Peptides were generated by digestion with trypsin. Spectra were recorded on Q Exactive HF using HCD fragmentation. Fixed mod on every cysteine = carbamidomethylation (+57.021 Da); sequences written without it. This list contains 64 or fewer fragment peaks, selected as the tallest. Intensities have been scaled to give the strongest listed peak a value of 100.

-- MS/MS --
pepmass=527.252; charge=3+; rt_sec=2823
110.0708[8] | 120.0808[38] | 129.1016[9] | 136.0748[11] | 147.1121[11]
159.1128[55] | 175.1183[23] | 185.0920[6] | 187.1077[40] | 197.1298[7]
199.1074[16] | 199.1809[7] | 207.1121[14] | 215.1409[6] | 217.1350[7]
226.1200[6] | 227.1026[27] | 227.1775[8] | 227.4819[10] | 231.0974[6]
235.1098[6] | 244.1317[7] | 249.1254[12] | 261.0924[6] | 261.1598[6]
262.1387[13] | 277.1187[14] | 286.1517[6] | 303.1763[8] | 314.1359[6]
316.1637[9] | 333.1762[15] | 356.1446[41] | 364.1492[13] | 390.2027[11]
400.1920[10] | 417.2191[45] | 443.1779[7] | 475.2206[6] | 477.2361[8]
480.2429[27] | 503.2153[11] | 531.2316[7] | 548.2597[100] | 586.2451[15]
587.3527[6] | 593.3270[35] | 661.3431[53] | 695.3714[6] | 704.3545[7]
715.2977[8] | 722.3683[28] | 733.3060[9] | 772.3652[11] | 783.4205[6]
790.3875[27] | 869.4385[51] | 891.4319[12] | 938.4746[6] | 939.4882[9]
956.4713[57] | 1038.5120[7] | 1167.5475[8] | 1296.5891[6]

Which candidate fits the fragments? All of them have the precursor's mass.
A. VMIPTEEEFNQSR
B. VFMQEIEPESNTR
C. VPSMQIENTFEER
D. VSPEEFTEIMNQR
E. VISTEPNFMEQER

D. The matched b and y ions number 2 for A, 3 for B, 3 for C, 11 for D and 1 for E.

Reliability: 99%
Annotation:
- Imm-F, 120.08
- a2, 159.11
- y1, 175.12
- internal SP, 185.09
- b2, 187.11
- internal PE-CO, 199.11
- internal PE, 227.10
- internal TE, 231.10
- internal EF, 277.12
- y2-NH3, 286.15
- y2, 303.18
- internal SPE, 314.14
- internal PEE, 356.14
- y3-NH3, 400.19
- y3, 417.22
- internal SPEE, 443.18
- internal TEIM, 475.22
- internal PEEF, 503.22
- y4-NH3, 531.23
- y4, 548.26
- y5, 661.34
- internal PEEFTE, 733.31
- y6, 790.39
- y7, 891.43
- y8, 1038.51
- y9, 1167.55
- y10, 1296.59